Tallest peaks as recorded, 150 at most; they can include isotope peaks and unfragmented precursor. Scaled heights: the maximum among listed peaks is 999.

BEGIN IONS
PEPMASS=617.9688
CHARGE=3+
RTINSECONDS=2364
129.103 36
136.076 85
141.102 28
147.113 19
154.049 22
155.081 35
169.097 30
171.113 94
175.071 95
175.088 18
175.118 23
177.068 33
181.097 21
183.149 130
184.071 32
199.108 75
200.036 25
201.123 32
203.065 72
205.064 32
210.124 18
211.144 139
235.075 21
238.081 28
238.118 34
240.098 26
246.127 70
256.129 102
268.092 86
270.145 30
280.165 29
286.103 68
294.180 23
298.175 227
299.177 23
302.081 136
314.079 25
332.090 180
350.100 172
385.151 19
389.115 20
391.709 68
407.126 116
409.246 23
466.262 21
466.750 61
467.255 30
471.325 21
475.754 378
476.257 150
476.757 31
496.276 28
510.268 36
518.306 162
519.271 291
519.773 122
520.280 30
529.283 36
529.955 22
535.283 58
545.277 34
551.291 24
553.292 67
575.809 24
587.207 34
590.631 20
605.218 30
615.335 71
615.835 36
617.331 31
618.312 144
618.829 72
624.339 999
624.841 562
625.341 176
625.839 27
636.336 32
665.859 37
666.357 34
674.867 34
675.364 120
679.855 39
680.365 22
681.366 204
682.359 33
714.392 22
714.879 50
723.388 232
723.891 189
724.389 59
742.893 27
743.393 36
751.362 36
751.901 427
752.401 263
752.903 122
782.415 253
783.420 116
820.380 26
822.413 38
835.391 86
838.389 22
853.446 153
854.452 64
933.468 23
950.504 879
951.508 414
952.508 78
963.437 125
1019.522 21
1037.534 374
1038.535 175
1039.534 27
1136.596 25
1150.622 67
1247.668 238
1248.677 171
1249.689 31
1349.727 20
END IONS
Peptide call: DSM(+15.99)GPTPLSPATYTNRK (confidence 99%)
PTMs: oxidation on M3 | Molecular formula: C78H126N22O28S | Monoisotopic mass: 1850.8833 Da | Explained intensity: 86% | Backbone bonds with an ion: 13 of 16 | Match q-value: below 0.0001 | Source protein: Uncharacterized protein (A0A7M7Q3P4) | Position in protein: 821-837 | Species: Nasonia vitripennis | Residues the ladder does not order: D1-S2, T14-R16
Annotated peaks:
147.113  y(1)+
518.306  y(4)+
681.366  y(5)+
782.415  y(6)+
391.709  y(6)++
853.446  y(7)+
950.504  y(8)+
475.754  y(8)++
1037.534  y(9)+
519.271  y(9)++
1150.622  y(10)+
575.809  y(10)++
1247.668  y(11)+
624.339  y(11)++
674.867  y(12)++
723.388  y(13)++
751.901  y(14)++
203.065  b(2)+
350.100  b(3)+
407.126  b(4)+
605.218  b(6)+
129.103  y(1)-H2O+
933.468  y(8)-NH3+
466.750  y(8)-H2O++
1019.522  y(9)-H2O+
510.268  y(9)-H2O++
615.335  y(11)-H2O++
665.859  y(12)-H2O++
714.392  y(13)-H2O++
714.879  y(13)-NH3++
742.893  y(14)-H2O++
743.393  y(14)-NH3++
286.103  b(3)-CH4SO+
332.090  b(3)-H2O+
389.115  b(4)-H2O+
587.207  b(6)-H2O+
751.362  b(8)-CH4SO+
838.389  b(9)-CH4SO+
175.071  a(2)+
141.102  internal PA-CO
155.081  internal GP
169.097  internal PA
171.113  internal PT-CO
177.068  internal M(+15.99)G-CO
181.097  internal PT-H2O
183.149  internal PL-CO
199.108  internal PT
201.123  internal LS
205.064  internal M(+15.99)G
211.144  internal PL
235.075  internal SM(+15.99)
238.118  internal GPT-H2O
256.129  internal GPT
270.145  internal PAT
280.165  internal PLS-H2O
298.175  internal PLS
409.246  internal PTPL
466.262  internal PLSPA
496.276  internal PTPLS
136.076  imm(Y)
299.177  internal PLS iso1
467.255  y(8)-H2O++ iso1
476.257  y(8)++ iso1
476.757  y(8)++ iso2
519.773  y(9)++ iso1
520.280  y(9)++ iso2
615.835  y(11)-H2O++ iso1
624.841  y(11)++ iso1
625.341  y(11)++ iso2
625.839  y(11)++ iso3
666.357  y(12)-H2O++ iso1
723.891  y(13)++ iso1
724.389  y(13)++ iso2
752.401  y(14)++ iso1
752.903  y(14)++ iso2
783.420  y(6)+ iso1
854.452  y(7)+ iso1
951.508  y(8)+ iso1
952.508  y(8)+ iso2
1038.535  y(9)+ iso1
1039.534  y(9)+ iso2
1248.677  y(11)+ iso1
1249.689  y(11)+ iso2

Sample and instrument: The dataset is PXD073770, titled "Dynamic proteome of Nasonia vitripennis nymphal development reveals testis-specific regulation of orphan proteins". Sample from Nasonia vitripennis. Protein cleavage by trypsin. For these measurements the instrument was Q Exactive HF.